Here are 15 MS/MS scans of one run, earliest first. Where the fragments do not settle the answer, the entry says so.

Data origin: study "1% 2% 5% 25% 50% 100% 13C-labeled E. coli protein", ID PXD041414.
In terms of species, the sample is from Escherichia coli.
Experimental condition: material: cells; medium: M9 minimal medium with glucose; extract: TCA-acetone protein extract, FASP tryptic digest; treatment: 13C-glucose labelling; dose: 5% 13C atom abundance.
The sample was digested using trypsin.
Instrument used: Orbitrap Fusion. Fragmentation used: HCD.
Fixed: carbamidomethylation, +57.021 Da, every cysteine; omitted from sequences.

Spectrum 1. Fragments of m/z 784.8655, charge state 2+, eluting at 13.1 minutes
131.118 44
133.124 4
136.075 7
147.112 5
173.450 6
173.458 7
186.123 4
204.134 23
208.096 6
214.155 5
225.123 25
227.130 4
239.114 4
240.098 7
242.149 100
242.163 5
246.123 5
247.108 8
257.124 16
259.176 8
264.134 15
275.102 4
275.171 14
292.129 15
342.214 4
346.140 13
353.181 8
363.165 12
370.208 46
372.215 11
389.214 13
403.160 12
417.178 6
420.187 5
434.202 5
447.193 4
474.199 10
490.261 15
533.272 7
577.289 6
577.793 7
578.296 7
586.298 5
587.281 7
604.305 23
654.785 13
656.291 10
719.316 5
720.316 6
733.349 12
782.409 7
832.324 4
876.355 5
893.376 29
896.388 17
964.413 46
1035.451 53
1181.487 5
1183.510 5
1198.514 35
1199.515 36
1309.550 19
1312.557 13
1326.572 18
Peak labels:
- y1 +K, 147.11
- y2 +G, 204.13
- y3 +A, 275.17
- y4 +N, 389.21
- y5 +T, 490.26
- y7 +EN, 733.35
- y8 +C, 893.38
- y8^2, 447.19
- y10 +AA, 1035.45
- y11 +Y, 1198.51
- y12 +Q, 1326.57
- b2 +LQ, 242.15
- b3 +Q, 370.21
- b4 +Y, 533.27
- b5 +A, 604.31
- b8 +ACE, 964.41
- y2-18, 186.12
- y8-17, 876.36
- y9-17^2, 474.20
- y11-17, 1181.49
- y12-17, 1309.55
- y12-18^2, 654.79
- b2-17, 225.12
- b3-17, 353.18
- b5-18, 586.30
- b5-17, 587.28
- a2, 214.16
- a3, 342.21
- int. QQ, 257.12
- int. QY-28, 264.13
- int. QY, 292.13
- int. QYA, 363.17
- int. QQY, 420.19
- int. QYAA, 434.20
- Y immonium, 136.08
- y11 iso1, 1199.52
Peptide: LQQYAACENTNAGK via the M+1 peak, 0.99

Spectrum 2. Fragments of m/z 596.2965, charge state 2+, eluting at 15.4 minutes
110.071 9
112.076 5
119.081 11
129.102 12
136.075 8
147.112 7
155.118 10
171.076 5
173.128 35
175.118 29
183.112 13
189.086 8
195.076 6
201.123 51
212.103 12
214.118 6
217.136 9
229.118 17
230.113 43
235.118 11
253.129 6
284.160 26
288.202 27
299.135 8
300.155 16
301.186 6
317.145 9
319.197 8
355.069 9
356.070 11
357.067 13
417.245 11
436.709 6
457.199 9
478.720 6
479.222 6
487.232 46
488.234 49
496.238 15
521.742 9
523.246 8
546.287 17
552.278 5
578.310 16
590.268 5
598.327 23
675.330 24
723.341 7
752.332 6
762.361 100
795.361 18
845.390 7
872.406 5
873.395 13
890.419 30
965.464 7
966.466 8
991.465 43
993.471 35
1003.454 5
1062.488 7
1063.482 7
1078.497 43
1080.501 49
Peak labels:
- y1 +R, 175.12
- y2 +I, 288.20
- y3 +E, 417.25
- y4 +E, 546.29
- y5 +E, 675.33
- y6 +S, 762.36
- y7 +Q, 890.42
- y8 +T, 991.47
- y8^2, 496.24
- y9 +S, 1078.50
- b2 +IS, 201.12
- y7-18, 872.41
- y7-17, 873.40
- y7-18^2, 436.71
- y8-18^2, 487.23
- b2-18, 183.11
- b3-18, 284.16
- a2, 173.13
- int. ST-18, 171.08
- int. ST, 189.09
- int. TQ-18, 212.10
- int. TQ, 230.11
- int. STQ-18, 299.14
- int. STQ, 317.15
Peptide: ISTQSEEEIR, 0.99

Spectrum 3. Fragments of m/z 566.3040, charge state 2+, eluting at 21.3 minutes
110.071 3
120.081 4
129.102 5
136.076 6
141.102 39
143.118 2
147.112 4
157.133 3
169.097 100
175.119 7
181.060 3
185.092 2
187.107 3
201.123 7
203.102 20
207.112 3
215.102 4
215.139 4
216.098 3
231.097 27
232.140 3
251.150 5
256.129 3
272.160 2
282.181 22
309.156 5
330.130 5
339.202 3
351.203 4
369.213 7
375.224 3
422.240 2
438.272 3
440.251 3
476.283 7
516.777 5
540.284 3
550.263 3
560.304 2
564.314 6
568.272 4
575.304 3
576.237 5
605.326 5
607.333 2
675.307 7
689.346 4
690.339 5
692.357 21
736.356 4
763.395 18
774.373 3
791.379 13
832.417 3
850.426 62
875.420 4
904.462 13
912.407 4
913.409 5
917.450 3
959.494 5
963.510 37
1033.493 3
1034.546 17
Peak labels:
- y1 +R, 175.12
- y4 +SIT, 476.28
- y5 +E, 605.33
- y6 +S, 692.36
- y7 +A, 763.40
- y8 +S, 850.43
- y9 +I, 963.51
- y10 +A, 1034.55
- b2 +PA, 169.10
- b3 +I, 282.18
- b4 +S, 369.21
- b5 +A, 440.25
- y8-18, 832.42
- b4-18, 351.20
- b5-18, 422.24
- a2, 141.10
- int. IS, 201.12
- int. IT, 215.14
- int. AIS, 272.16
Peptide: PAISASESITR, 0.99

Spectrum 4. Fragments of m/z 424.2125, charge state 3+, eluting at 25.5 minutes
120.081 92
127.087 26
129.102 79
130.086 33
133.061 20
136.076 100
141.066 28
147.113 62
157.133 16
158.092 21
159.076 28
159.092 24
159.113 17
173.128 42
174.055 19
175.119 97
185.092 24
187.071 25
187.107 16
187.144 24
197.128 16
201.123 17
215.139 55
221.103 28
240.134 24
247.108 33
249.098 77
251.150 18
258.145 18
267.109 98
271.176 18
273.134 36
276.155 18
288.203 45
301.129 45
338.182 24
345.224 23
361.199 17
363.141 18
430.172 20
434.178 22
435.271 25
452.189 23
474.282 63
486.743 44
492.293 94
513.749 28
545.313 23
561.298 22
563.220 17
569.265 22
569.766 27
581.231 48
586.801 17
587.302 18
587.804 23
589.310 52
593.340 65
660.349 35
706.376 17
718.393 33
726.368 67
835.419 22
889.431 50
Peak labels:
- y1 +R, 175.12
- y2 +L, 288.20
- y3 +W, 474.28
- y4 +D, 589.31
- y5 +H, 726.37
- y6 +Y, 889.43
- y7^2 +H, 513.75
- y1-17, 158.09
- y2-17, 271.18
- y8-18^2, 569.27
- a2, 215.14
- int. EHY, 430.17
- Y immonium, 136.08
- W immonium, 159.09
- y8-18^2 iso1, 569.77
Peptide: IEHYHDWLR via the M+2 peak, 0.99

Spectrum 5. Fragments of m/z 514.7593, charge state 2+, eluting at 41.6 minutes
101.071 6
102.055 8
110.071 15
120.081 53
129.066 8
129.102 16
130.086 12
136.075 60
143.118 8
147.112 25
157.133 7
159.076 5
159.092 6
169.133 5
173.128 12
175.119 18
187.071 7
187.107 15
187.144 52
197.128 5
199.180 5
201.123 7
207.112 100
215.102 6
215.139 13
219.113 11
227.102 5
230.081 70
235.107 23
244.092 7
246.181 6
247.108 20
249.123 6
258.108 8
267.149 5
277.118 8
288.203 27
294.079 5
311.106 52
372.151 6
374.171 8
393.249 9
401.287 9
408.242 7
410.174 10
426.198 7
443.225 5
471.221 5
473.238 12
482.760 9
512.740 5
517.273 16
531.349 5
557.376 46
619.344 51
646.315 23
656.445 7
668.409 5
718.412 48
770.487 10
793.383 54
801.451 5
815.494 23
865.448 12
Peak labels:
- y1 +K, 147.11
- y2 +V, 246.18
- y3 +F, 393.25
- y5 +PE, 619.34
- y6 +V, 718.41
- y7 +M(ox), 865.45
- b2 +YM(ox), 311.11
- b3 +V, 410.17
- y1-18, 129.10
- y1-17, 130.09
- y7-64, 801.45
- b2-64, 247.11
- p-64^2, 482.76
- int. PEF, 374.17
- int. VPEF, 473.24
- E immonium, 102.06
- F immonium, 120.08
- Y immonium, 136.08
Peptide: YM(ox)VPEFVK, 0.99

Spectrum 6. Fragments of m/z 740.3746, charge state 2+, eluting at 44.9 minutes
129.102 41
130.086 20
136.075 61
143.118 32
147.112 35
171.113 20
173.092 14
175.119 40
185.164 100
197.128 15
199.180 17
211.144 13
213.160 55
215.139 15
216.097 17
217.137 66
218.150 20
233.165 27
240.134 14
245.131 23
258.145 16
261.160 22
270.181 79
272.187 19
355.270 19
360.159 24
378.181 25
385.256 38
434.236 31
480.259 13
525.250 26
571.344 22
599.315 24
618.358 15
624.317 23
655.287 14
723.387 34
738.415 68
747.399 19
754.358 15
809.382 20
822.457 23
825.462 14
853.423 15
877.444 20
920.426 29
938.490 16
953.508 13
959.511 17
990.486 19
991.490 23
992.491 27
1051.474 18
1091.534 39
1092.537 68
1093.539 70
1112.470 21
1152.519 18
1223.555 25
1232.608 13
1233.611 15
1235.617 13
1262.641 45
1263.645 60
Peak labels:
- y1 +K, 147.11
- y2 +A, 218.15
- y3 +C, 378.18
- y4 +F, 525.25
- y5 +V, 624.32
- y6 +V, 723.39
- y7 +V, 822.46
- y8 +H, 959.51
- y8^2, 480.26
- y11 +DAS, 1232.61
- b2 +ML, 245.13
- b3 +D, 360.16
- b6 +ASH, 655.29
- b7 +V, 754.36
- b8 +V, 853.42
- y1-18, 129.10
- y1-17, 130.09
- a2, 217.14
- y11 iso1, 1233.61
Peptide: MLDASHVVVFCAK via the M+3 peak, 0.99

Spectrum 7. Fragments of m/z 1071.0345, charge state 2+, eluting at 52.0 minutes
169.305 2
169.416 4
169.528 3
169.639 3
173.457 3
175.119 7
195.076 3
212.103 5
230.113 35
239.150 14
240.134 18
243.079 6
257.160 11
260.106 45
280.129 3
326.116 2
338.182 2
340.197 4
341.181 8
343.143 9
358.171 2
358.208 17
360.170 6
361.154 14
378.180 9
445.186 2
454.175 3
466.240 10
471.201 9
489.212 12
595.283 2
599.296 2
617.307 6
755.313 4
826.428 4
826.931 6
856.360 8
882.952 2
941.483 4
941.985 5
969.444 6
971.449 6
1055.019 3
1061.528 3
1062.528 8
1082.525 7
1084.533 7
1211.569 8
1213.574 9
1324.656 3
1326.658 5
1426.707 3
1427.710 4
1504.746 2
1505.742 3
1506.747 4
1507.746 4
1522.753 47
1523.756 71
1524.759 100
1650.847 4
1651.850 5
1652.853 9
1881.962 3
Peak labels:
- y1 +R, 175.12
- y2 +Y, 338.18
- y4 +GA, 466.24
- y5 +E, 595.28
- y6 +C, 755.31
- y7 +T, 856.36
- y8 +L, 969.44
- y9 +L, 1082.53
- y10 +E, 1211.57
- y11 +L, 1324.66
- y13 +PT, 1522.75
- y14 +K, 1650.85
- b2 +MQ, 260.11
- b3 +T, 361.15
- b4 +Q, 489.21
- b5 +K, 617.31
- y13-18, 1504.75
- b2-17, 243.08
- b3-18, 343.14
- b4-18, 471.20
- b5-18, 599.30
- int. TQK-18, 340.20
- int. QTQ, 358.17
- int. TQK, 358.21
- y13-18 iso1, 1505.74
- y13-18 iso2, 1506.75
- y13-18 iso3, 1507.75
- y13 iso1, 1523.76
- y13 iso2, 1524.76
- y14 iso1, 1651.85
- y14 iso2, 1652.85
Peptide: MQTQKPTLELLTCEGAYR via the M+2 peak, 0.99

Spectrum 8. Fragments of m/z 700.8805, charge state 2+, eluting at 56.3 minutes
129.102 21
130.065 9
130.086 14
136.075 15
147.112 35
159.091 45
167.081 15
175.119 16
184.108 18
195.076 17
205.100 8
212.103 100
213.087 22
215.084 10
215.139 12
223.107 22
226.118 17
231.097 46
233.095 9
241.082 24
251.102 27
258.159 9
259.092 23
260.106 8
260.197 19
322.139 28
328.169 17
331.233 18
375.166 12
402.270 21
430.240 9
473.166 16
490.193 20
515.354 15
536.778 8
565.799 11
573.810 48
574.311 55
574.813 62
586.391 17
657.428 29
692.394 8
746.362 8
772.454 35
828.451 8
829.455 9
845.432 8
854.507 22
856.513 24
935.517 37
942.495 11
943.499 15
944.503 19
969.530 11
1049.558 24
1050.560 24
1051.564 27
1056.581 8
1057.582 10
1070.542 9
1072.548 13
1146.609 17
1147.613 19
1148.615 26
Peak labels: no ion series assigned
Peptide: unidentified

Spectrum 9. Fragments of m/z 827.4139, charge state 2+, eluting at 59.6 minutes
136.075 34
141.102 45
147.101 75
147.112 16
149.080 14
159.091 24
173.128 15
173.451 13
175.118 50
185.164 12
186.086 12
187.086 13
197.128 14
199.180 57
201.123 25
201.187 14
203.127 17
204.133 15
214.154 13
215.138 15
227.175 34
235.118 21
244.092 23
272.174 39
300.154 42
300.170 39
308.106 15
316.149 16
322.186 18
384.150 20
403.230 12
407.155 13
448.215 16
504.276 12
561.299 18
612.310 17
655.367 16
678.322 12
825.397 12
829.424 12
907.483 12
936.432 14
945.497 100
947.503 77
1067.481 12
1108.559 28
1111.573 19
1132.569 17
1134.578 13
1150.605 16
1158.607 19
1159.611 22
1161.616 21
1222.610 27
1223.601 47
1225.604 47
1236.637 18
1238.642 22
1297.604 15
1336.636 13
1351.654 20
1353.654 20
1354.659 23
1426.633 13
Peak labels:
- y1 +R, 175.12
- y4 +ASD, 448.22
- y5 +L, 561.30
- y9, 945.50
- y10 +Y, 1108.56
- y11 +D, 1223.60
- y11^2, 612.31
- y12 +Q, 1351.65
- b2 +LW, 300.17
- a2, 272.17
- int. QDY, 407.16
- Y immonium, 136.08
- W immonium, 159.09
Peptide: LWQDYPTSVLASDR via the M+3 peak, 0.99

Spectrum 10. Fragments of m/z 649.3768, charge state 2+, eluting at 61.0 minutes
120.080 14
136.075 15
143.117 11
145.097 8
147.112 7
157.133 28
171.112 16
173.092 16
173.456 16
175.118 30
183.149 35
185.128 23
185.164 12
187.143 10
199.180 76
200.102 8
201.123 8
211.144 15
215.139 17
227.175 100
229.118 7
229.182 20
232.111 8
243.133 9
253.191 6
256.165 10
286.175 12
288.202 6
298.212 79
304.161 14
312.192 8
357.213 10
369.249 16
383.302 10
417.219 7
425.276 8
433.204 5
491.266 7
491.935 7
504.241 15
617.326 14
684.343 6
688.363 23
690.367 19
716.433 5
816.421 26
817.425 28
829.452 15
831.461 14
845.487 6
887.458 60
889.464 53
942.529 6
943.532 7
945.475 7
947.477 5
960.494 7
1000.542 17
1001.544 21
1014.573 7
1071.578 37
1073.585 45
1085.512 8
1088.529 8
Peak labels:
- y1 +R, 175.12
- y2 +E, 304.16
- y3 +E, 433.20
- y4 +A, 504.24
- y5 +I, 617.33
- y6 +A, 688.36
- y7 +Q, 816.42
- y8 +A, 887.46
- y9 +I, 1000.54
- y10 +A, 1071.58
- b2 +IL, 227.18
- b3 +A, 298.21
- a2, 199.18
- int. LA-28, 157.13
- int. LA, 185.13
- int. AQ, 200.10
- int. AIA, 256.17
- int. LAIA, 369.25
- y9 iso1, 1001.54
Peptide: ILAIAQAIAEER, 0.99

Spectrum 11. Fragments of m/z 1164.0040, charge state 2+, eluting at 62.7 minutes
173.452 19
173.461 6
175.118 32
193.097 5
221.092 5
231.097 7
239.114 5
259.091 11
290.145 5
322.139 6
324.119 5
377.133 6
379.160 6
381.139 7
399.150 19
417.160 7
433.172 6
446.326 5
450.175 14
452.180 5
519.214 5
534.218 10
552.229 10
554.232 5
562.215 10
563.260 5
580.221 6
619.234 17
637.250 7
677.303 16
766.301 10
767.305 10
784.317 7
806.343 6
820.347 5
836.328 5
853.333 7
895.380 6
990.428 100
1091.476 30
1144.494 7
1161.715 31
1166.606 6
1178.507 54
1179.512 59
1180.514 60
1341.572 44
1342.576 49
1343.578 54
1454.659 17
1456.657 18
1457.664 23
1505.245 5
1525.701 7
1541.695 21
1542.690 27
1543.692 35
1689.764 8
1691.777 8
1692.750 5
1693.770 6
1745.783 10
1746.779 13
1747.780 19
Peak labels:
- y1 +R, 175.12
- y2 +D, 290.15
- y3 +C, 450.18
- y4 +L, 563.26
- y5 +N, 677.30
- y6 +E, 806.34
- y8 +PS, 990.43
- y9 +T, 1091.48
- y10 +S, 1178.51
- y11 +Y, 1341.57
- y12 +L, 1454.66
- y13 +S, 1541.70
- y15 +GF, 1745.78
- b2 +EE, 259.09
- b4 +TG, 417.16
- b5 +Y, 580.22
- b6 +G, 637.25
- b7 +F, 784.32
- b4-18, 399.15
- b5-18, 562.22
- b6-18, 619.23
- b7-18, 766.30
- b8-18, 853.33
- a2, 231.10
- a5, 552.23
- int. GY-28, 193.10
- int. GY, 221.09
- int. TGY, 322.14
- int. TGYG, 379.16
- b7-18 iso1, 767.31
- y10 iso1, 1179.51
- y10 iso2, 1180.51
- y11 iso1, 1342.58
- y11 iso2, 1343.58
- y13 iso1, 1542.69
- y13 iso2, 1543.69
- y15 iso1, 1746.78
- y15 iso2, 1747.78
Peptide: EETGYGFSLYSTPSENLCDR via the M+2 peak, 0.99

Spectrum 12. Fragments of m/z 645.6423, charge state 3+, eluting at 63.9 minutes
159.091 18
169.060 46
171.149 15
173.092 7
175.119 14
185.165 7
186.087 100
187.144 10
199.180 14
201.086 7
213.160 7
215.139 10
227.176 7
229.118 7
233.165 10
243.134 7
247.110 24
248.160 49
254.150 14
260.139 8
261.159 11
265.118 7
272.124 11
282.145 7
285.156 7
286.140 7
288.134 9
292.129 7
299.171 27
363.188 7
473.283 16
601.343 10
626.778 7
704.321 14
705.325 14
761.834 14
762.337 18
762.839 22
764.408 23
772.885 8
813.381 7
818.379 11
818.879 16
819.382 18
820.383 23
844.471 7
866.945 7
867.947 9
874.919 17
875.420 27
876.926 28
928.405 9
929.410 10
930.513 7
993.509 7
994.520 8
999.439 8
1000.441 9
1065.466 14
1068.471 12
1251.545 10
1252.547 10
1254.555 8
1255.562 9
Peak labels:
- y2 +TK, 248.16
- y3 +D, 363.19
- y6 +TWY, 813.38
- y7 +D, 928.41
- y8 +H, 1065.47
- y9 +W, 1251.55
- y11^2 +GV, 704.32
- y12^2 +D, 761.83
- y13^2 +I, 818.38
- y14^2 +L, 874.92
- b2 +GQ, 186.09
- b3 +L, 299.17
- y3-18^2, 173.09
- b2-17, 169.06
- b3-17, 282.15
- int. DGV, 272.12
- int. IDG, 286.14
- W immonium, 159.09
- y12^2 iso1, 762.34
- y12^2 iso2, 762.84
- y13^2 iso1, 818.88
- y13^2 iso2, 819.38
- y14^2 iso1, 875.42
- y7 iso1, 929.41
- y9 iso1, 1252.55
Peptide: GQLIDGVWHDTWYDTK via the M+1 peak, 0.99

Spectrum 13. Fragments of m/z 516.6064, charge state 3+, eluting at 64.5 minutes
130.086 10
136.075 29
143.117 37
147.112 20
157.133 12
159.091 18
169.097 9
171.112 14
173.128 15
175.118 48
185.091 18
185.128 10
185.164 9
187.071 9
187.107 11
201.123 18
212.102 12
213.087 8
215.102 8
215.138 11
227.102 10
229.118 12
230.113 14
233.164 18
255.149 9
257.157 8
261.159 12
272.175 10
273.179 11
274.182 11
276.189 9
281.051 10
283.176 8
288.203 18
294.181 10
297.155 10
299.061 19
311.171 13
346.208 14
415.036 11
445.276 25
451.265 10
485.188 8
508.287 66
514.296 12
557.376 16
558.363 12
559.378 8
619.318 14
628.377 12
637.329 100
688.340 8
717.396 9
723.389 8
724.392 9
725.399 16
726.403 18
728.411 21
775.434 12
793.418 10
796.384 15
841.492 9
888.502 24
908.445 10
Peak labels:
- y1 +K, 147.11
- y3 +AQ, 346.21
- y4 +V, 445.28
- y5 +L, 558.36
- b2 +GL, 171.11
- y1-17, 130.09
- a2, 143.12
Peptide: GLPEEEFNALVAQK via the M+3 peak, 0.85

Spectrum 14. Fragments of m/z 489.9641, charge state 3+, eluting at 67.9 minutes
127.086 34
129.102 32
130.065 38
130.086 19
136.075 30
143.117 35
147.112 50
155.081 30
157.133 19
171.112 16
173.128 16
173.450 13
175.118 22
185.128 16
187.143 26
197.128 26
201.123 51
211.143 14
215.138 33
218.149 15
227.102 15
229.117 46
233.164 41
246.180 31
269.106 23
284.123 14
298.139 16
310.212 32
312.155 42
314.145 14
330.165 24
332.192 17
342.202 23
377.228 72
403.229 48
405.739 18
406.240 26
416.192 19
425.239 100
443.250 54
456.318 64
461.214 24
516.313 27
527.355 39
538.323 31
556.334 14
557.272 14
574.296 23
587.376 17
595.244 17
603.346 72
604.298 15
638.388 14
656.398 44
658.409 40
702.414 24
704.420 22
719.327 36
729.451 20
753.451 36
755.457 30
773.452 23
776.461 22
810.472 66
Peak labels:
- y1 +K, 147.11
- y2 +V, 246.18
- y4 +PL, 456.32
- y5 +A, 527.36
- y6 +E, 656.40
- y7 +P, 753.45
- y7^2, 377.23
- y8 +G, 810.47
- y8^2, 405.74
- b2 +ID, 229.12
- b3 +L, 342.20
- b4 +T, 443.25
- b5 +I, 556.33
- y1-18, 129.10
- y1-17, 130.09
- y6-18, 638.39
- b4-18, 425.24
- b5-18, 538.32
- a2, 201.12
- int. GPE, 284.12
- int. PEA, 298.14
- int. PLV, 310.21
- int. DLT-18, 312.16
- int. DLT, 330.17
- y8^2 iso1, 406.24
Peptide: IDLTIVGPEAPLVK via the M+3 peak, 0.99

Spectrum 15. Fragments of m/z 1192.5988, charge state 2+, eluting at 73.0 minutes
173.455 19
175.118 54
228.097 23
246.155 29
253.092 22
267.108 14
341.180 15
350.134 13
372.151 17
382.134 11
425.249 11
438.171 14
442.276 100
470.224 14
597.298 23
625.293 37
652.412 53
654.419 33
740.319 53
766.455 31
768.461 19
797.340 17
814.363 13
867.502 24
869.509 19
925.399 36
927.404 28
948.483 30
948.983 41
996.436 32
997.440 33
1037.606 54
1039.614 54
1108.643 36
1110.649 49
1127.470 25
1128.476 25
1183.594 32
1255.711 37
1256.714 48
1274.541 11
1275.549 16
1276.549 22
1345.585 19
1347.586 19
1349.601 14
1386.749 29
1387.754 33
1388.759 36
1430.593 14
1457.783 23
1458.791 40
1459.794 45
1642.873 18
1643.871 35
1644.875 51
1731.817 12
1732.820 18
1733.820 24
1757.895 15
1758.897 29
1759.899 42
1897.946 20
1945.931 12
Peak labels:
- y1 +R, 175.12
- y2 +A, 246.16
- y4 +PV, 442.28
- y6 +PL, 652.41
- y7 +N, 766.46
- y8 +T, 867.50
- y10 +GL, 1037.61
- y11 +A, 1108.64
- y12 +F, 1255.71
- y13 +M, 1386.75
- y14 +A, 1457.78
- y16 +GQ, 1642.87
- y17 +D, 1757.90
- b6, 625.29
- b7 +D, 740.32
- b8 +G, 797.34
- b9 +Q, 925.40
- b10 +A, 996.44
- b11 +M, 1127.47
- b12 +F, 1274.54
- b13 +A, 1345.59
- y4-17, 425.25
- b3-18, 228.10
- b4-18, 341.18
- b5-18, 470.22
- a6, 597.30
- int. HD, 253.09
- int. EH, 267.11
- int. DGQA, 372.15
- int. EHD, 382.13
- int. HDGQ, 438.17
- b10 iso1, 997.44
- b11 iso1, 1128.48
- y12 iso1, 1256.71
- b12 iso1, 1275.55
- b12 iso2, 1276.55
- y13 iso1, 1387.75
- y13 iso2, 1388.76
- y14 iso1, 1458.79
- y14 iso2, 1459.79
- y16 iso1, 1643.87
- y16 iso2, 1644.88
- y17 iso1, 1758.90
- y17 iso2, 1759.90
Peptide: ASSIEHDGQAMFAGLTNPLPVAR via the M+2 peak, 0.99